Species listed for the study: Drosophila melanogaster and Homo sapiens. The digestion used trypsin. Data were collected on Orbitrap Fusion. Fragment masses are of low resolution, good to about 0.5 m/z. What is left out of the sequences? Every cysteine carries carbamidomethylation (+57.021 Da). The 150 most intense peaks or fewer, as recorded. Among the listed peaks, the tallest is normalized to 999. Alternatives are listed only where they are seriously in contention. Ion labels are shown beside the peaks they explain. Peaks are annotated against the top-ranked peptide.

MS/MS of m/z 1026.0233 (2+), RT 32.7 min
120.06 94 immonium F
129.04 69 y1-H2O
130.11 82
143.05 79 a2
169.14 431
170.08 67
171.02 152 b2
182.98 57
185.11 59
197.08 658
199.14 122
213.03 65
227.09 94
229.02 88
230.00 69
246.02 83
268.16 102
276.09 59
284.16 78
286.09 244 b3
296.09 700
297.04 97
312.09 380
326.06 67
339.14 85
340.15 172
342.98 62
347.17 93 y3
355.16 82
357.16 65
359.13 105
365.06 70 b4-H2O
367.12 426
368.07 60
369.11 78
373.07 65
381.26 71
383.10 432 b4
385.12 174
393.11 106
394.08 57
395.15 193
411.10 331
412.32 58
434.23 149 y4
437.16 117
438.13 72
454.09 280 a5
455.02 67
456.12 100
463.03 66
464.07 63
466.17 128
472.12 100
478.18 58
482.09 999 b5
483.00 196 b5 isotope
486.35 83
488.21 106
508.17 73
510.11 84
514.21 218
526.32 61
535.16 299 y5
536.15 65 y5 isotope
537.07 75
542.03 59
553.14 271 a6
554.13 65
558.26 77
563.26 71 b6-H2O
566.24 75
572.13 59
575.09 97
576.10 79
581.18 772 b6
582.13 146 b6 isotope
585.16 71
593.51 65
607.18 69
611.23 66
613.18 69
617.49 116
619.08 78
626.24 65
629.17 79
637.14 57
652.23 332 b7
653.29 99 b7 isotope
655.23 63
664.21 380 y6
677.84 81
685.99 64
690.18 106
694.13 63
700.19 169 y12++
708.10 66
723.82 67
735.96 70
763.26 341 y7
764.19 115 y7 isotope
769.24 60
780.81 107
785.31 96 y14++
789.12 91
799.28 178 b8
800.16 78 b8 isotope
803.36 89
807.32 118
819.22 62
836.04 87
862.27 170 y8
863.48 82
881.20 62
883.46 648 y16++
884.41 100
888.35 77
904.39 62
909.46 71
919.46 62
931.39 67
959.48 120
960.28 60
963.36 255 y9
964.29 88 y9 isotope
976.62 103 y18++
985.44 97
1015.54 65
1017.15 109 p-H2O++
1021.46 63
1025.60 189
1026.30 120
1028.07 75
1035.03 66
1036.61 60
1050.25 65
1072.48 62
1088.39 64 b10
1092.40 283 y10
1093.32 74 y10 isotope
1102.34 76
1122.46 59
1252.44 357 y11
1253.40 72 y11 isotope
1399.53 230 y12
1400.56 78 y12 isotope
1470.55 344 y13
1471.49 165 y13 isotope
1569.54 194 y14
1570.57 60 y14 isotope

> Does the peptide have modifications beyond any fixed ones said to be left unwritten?
No, none to report.

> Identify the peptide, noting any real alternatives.
* VADPVVAFCETVVETSSLK: secure

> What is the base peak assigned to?
The peak at m/z 482.09 is the ion b5, which here means the first 5 residues (VADPV), charge 1+.